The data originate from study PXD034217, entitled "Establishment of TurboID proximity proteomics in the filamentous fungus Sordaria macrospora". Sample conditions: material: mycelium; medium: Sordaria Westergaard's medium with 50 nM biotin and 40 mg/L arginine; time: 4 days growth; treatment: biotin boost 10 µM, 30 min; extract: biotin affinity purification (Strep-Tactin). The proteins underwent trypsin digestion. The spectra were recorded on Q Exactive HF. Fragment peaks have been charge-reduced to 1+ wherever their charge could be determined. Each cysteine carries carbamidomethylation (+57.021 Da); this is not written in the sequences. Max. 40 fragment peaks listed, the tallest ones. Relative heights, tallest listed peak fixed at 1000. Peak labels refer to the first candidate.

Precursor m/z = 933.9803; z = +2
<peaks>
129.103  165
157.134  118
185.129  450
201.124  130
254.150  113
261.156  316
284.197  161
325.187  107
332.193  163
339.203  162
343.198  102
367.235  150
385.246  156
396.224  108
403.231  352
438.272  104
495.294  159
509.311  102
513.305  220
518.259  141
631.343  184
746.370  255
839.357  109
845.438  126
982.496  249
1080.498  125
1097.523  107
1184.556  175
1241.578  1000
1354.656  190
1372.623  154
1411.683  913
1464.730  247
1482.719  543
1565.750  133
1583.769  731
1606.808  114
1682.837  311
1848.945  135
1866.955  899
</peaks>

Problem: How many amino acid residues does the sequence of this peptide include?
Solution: 19 residues in total.

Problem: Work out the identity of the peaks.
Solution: y2 (261.16), y3 (332.19), y4 (403.23), y5 (518.26), y6 (631.34), y7 (746.37), y8 (845.44), y9 (982.50), y10 (1097.52), y11 (1184.56), y12 (1241.58), y13 (1354.66), y14 (1411.68), y15 (1482.72), y16 (1583.77), y17 (1682.84), b2 (185.13), b3 (284.20), b4 (385.25), b6 (513.31), b15 (1464.73), b17 (1606.81), y1-H2O (129.10), y10-NH3 (1080.50), y16-H2O (1565.75), b4-H2O (367.24), b5-H2O (438.27), b6-H2O (495.29), a2 (157.13), parent (1866.96), internal VT (201.12), internal AVTA (343.20)

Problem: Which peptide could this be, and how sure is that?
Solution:
* LAVTAGIGSDHVDLDAANK [99%]

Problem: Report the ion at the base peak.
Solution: The signal at m/z 1241.578 corresponds to y12, namely the last 12 residues (GSDHVDLDAANK), charge 1+.

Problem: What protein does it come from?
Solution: Formate dehydrogenase (SMACR_02657, A0A8S9A2M9), residues 161 to 179.

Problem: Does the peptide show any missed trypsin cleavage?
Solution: No.